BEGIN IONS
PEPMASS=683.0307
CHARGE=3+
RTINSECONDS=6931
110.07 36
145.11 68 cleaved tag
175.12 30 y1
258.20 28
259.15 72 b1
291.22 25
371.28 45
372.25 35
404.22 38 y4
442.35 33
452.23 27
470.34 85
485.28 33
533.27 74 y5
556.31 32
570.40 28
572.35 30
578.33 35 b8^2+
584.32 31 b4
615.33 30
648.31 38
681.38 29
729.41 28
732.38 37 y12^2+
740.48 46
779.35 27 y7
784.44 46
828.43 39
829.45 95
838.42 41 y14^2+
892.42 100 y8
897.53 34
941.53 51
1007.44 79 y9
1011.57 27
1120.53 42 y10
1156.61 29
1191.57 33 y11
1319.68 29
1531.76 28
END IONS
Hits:
- (itraq4)-NLPDK(itraq4)AIDLMDEAASR - 0.99
Chemical formula: C81[13C]6H147N23[15N]2O29S
Theoretical neutral mass: 2046.0659 Da
Share of listed intensity explained: 42%
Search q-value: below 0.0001
Source protein: Chaperone protein ClpB (clpB, A0A2W1KKW6)
Protein positions: 385-400
Protein's organism: Acidithiobacillus ferrooxidans

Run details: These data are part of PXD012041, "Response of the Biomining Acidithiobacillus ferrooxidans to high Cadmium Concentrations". Taxon: Acidithiobacillus ferrooxidans ATCC 53993. Sample conditions: strain: ATCC 53993; material: cells; itraq mix: control (114), adapted to 100 mM CdSO4 (115), 60 min shock in 75 mM CdSO4 (116). Protein digestion was performed with trypsin. Data were collected on TripleTOF 5600.